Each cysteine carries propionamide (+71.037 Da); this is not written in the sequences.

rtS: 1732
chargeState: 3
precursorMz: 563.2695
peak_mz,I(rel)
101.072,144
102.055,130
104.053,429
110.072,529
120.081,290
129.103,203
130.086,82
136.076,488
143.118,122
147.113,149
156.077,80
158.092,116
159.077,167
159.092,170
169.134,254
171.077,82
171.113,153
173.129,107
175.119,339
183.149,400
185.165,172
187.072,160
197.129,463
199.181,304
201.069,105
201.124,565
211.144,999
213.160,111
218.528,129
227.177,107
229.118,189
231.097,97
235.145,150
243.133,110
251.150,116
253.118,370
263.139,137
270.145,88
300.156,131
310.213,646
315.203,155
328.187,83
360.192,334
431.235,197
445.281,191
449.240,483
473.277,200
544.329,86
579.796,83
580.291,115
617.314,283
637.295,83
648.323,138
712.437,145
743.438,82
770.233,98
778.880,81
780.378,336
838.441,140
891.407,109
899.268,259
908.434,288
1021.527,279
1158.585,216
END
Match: MNFHHLQYWQQR
Confidence in the match: 99%
Matched intensity: 32%
Bond coverage: 8 of 11
Residues whose order the peaks leave open: N2-F3, L6-Q7
What each peak is: immonium Q = 101.07, immonium M = 104.05, immonium H = 110.07, immonium F = 120.08, immonium Y = 136.08, y1-17 = 158.09, immonium W = 159.09, y1 = 175.12, y3 = 431.24, y8^2 = 579.80, y4 = 617.31, y9^2 = 648.32, y11^2 = 778.88, y5 = 780.38, b7-17 = 891.41, b7 = 908.43, y7 = 1021.53, y8 = 1158.59

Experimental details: Enzymatic digestion was performed using trypsin. The instrument in this experiment was Q Exactive.